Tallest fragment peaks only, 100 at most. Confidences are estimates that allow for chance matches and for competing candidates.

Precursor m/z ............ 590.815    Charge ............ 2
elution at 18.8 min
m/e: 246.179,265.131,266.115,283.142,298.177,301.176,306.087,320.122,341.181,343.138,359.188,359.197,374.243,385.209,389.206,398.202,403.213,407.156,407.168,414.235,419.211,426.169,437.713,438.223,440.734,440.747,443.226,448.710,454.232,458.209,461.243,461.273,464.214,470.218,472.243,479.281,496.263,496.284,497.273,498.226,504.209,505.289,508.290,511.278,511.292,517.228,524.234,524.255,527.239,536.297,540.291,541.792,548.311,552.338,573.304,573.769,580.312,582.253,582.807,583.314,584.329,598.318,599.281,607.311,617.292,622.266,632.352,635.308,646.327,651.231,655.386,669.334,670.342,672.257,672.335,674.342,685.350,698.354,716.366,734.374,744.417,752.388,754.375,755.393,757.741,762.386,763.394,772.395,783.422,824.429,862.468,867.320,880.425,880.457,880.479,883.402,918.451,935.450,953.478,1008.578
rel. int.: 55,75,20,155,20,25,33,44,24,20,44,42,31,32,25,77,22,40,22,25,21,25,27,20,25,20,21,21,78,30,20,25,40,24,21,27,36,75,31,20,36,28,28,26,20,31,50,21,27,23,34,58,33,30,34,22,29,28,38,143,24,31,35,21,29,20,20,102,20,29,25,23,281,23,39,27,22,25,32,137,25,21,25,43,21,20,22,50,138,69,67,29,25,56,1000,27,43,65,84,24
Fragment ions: 246.179 = y2, 283.142 = b3-H2O, 298.177 = internal PIS, 385.209 = internal PISS, 398.202 = b4, 440.747 = y8++, 472.243 = internal PISSS, 496.284 = y4, 511.292 = b5, 580.312 = b6-H2O, 583.314 = y5, 598.318 = b6, 635.308 = internal PISSSY, 670.342 = y6, 685.350 = b7, 754.375 = b8-H2O, 772.395 = b8, 783.422 = y7, 862.468 = y8-H2O, 880.479 = y8, 935.450 = b9, 1008.578 = y9
Proposed sequence: N(deam)GKPISSSYVK, almost certain, 99%
Monoisotopic mass: 1179.6136 Da
Explained intensity: 49%
Cleavages seen: 8 of 10
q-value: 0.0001
Species: Homo sapiens

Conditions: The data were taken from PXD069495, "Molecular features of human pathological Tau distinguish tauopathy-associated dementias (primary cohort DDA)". Material from Homo sapiens was analysed. Conditions of this sample: material: cerebral cortex; clinical group: chronic traumatic encephalopathy; extract: sarkosyl-insoluble fraction. The sample was digested using trypsin. Data acquired on timsTOF Pro.